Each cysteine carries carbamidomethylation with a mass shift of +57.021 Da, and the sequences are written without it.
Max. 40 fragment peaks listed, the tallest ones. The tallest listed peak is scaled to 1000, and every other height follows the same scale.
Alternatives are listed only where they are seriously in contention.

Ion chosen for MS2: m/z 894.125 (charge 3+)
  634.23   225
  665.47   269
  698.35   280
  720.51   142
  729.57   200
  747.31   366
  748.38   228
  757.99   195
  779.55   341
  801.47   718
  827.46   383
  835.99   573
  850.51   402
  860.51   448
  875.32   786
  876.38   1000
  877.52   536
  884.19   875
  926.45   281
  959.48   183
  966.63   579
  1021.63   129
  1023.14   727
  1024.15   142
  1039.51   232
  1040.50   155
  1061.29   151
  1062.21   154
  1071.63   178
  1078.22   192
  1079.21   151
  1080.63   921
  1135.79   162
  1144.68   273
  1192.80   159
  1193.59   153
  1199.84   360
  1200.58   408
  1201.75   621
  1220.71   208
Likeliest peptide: MFNQDIEK(+4)LVEGEEVVR(+6)ENETR(+6), very high
Matched intensity: 41% | Precursor neutral mass: 2679.353 Da | Residues the ladder does not order: M1-F2, E7-K8, V10-E11, G12-E20, T21-R22
Peak labels: y11^2+ 665.47; y13^2+ 779.55; y20^3+ 801.47; y14^2+ 835.99; y16^2+ 966.63; y17^2+ 1023.14; y18-18^2+ 1071.63; y18^2+ 1080.63; b19^2+ or y19-18^2+ 1135.79; y19^2+ 1144.68; y20-18^2+ 1192.80; b20^2+ 1200.58; y20^2+ 1201.75

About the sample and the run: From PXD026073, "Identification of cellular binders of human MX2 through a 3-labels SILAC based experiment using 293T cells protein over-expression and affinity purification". Sample species: Homo sapiens. Recorded for this sample: strain: 293T; material: cell lysate; extract: streptavidin affinity purification. The peptides come from proteins digested with trypsin. Instrument for these spectra: LTQ Orbitrap Velos. The fragment scans are low resolution (about ±0.5 m/z).